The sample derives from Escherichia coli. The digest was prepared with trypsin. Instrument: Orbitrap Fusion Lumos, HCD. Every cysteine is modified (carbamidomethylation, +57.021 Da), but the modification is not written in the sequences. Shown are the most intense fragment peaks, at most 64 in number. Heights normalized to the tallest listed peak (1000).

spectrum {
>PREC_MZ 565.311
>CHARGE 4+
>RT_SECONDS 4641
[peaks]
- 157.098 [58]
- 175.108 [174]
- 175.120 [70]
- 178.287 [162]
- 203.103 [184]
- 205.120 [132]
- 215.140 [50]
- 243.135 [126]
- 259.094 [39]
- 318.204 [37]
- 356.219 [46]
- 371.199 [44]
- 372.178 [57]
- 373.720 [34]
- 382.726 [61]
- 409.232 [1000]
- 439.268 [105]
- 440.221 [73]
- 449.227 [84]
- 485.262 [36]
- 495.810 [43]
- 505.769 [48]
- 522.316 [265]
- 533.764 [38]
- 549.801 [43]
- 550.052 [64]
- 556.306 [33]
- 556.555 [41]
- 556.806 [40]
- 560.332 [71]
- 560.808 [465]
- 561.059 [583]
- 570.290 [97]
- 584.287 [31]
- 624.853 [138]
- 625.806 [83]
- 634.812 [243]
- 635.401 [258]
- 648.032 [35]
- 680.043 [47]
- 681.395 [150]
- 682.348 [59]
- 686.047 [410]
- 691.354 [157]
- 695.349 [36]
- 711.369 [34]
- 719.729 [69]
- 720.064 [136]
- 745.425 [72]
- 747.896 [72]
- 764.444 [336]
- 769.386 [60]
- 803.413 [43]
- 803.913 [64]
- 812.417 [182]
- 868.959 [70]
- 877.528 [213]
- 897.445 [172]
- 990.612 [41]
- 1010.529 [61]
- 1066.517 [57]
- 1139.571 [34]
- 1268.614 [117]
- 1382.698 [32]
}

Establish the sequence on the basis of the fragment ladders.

Charge 4+ and m/z 565.311 put the neutral mass of the precursor at 2257.215 Da.

y ions read from the C-terminal end; the starting point is water plus a proton (19.018):
y1 175.120: +156.102 = R
y3 409.232: +234.112 = a gap (could be A + Y, or F + S, or H + P, in either order)
y4 522.316: +113.084 = L/I
y5 635.401: +113.085 = L/I
y6 764.444: +129.043 = E
y7 877.528: +113.084 = L/I
y8 990.612: +113.084 = L/I
MH+ minus the last y ion: 1267.61 = a gap of unknown composition

b series | from N-terminus | start H+ (1.007):
b2 203.103: +202.096 = a gap (could be A + M, or T + T, in either order)
b(n) 769.386: +566.283 = a gap of unknown composition
b(n) 897.445: +128.059 = Q
b(n) 1010.529: +113.084 = L/I
b(n) 1139.571: +129.042 = E
b(n) 1268.614: +129.043 = E

What the steps support is [202.096][566.283]QLEELLELL[234.112]R; they leave the rest open. Each L may be isoleucine.

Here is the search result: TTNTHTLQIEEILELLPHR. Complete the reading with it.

TT accounts for the 202.096 gap (calc. 202.095).
NTHTL accounts for the 566.283 gap (calc. 566.281).
PH accounts for the 234.112 gap (calc. 234.112).
Its calculated mass is 2257.207 Da, and the precursor gives 2257.215.

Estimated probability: 99%
Ions assigned: 409.232 -> y(3), 561.059 -> precursor-NH3++++, 560.808 -> precursor-H2O++++, 686.047 -> y(17)+++, 764.444 -> y(6), 522.316 -> y(4), 635.401 -> y(5), 634.812 -> b(11)++, 877.528 -> y(7), 203.103 -> b(2), 812.417 -> b(14)++, 175.108 -> a(2), 897.445 -> b(8), 691.354 -> b(12)++, 681.395 -> y(11)++, 624.853 -> y(10)++, 720.064 -> y(18)+++ isotope, 205.120 -> y(3)++, 243.135 -> int IE, 1268.614 -> b(11), 439.268 -> y(7)++, 570.290 -> b(10)++, 449.227 -> b(8)++, 625.806 -> b(11)-H2O++, 440.221 -> b(8)-H2O++, 745.425 -> y(12)++, 747.896 -> b(13)++, 560.332 -> y(9)++, 175.120 -> y(1), 868.959 -> b(15)++, 719.729 -> y(18)+++, 803.913 -> b(14)-H2O++ isotope, 382.726 -> y(6)++, 1010.529 -> b(9), 769.386 -> b(7), 682.348 -> b(12)-H2O++, 372.178 -> int IEE, 215.140 -> int TL, 505.769 -> b(9)++, 356.219 -> int EIL, 803.413 -> b(14)-H2O++, 495.810 -> y(8)++, 990.612 -> y(8), 259.094 -> int EE, 318.204 -> y(5)++, 485.262 -> int IEEI, 648.032 -> y(16)+++, 373.720 -> y(6)-H2O++, 1139.571 -> b(10)